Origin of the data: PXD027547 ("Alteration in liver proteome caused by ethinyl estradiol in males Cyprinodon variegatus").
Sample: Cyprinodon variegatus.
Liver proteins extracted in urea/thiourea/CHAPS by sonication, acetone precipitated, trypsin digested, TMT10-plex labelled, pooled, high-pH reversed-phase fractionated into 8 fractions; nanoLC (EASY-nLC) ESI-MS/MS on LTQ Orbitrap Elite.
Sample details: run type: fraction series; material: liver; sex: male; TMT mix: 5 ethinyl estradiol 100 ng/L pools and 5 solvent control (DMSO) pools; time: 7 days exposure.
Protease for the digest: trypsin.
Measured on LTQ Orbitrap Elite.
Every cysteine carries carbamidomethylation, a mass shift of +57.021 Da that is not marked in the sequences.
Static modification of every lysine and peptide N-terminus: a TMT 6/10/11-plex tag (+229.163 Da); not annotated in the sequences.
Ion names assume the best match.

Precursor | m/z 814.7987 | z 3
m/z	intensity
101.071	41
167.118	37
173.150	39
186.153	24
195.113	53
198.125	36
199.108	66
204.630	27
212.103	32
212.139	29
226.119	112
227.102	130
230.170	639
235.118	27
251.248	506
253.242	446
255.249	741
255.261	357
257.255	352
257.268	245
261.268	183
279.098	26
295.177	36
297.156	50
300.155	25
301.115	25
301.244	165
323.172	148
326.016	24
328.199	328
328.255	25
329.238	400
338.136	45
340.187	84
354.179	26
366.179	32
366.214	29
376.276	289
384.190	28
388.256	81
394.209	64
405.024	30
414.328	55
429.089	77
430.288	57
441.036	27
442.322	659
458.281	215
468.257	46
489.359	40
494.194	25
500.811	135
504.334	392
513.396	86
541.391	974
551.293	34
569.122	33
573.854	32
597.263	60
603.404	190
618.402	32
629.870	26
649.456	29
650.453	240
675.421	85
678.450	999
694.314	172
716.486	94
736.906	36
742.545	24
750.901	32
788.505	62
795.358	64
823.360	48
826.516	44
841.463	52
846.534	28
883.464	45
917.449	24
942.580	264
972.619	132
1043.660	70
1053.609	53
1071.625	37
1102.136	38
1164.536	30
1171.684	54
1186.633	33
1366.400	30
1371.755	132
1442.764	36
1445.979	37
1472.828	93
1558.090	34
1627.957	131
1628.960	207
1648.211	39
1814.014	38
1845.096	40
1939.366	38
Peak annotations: 376.276 y1 +K, 504.334 y2 +Q, 603.404 y3 +V, 716.486 y4 +L, 942.580 y6 +PE, 1071.625 y7 +E, 1442.764 y11, 329.238 b1 +V, 442.322 b2 +L, 541.391 b3 +V, 678.450 b4 +H, 388.256 b5²⁺ +P, 500.811 b7²⁺ +PQ, 1371.755 b11, 750.901 b12²⁺ +E, 1053.609 y7-H2O, 301.244 a1, 414.328 a2, 513.396 a3, 650.453 a4, 297.156 internal-PQA, 301.115 internal-GQD, 323.172 internal-PPQ, 340.187 internal-PEL, 354.179 internal-PQAG, 394.209 internal-PPQA, 597.263 internal-PQAGQD, 101.071 imm Q, 230.170 tag ion
Ranking:
1. VLVHPPQAGQDEPELVQK - secure, 99%
Calculated monoisotopic mass: 2441.3684 Da | Mass error: +2.4 ppm | Matched intensity: 50% | Taxon: Cyprinodon variegatus | Observed mass: 2441.374 Da | Residues the ladder does not order: P6-Q7, A8-D11, P13-E14